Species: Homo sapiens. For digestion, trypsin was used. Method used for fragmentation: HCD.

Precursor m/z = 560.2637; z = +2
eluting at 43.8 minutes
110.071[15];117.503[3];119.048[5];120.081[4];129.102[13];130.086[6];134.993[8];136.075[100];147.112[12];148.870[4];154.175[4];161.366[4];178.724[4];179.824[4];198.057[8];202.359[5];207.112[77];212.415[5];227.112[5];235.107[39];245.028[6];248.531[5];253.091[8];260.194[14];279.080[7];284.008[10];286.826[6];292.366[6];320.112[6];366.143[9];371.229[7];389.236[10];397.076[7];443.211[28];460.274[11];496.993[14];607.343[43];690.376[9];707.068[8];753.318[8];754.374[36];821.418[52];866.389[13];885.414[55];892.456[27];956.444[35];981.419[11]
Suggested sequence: YAMM(ox)FAELK (very high)
Elemental formula: C51H78N10O14S2
Calculated monoisotopic mass: 1118.5140 Da
Error: -1.1 ppm
Share of listed intensity explained: 77%
From protein: E3 ubiquitin-protein ligase HUWE1 (HUWE1, Q7Z6Z7)
Organism: Homo sapiens
Order taken from the database: none
Fragment annotation: 120.081 = immonium F | 129.102 = y1-18 | 130.086 = y1-17 | 136.075 = immonium Y | 147.112 = y1 | 207.112 = a2 | 235.107 = b2 | 260.194 = y2 | 279.080 = MM(ox) internal | 366.143 = b3 | 371.229 = y3-18 | 389.236 = y3 | 443.211 = y7(2+) | 460.274 = y4 | 607.343 = y5 | 690.376 = y6-64 | 754.374 = y6 | 821.418 = y7-64 | 885.414 = y7 | 892.456 = y8-64 | 956.444 = y8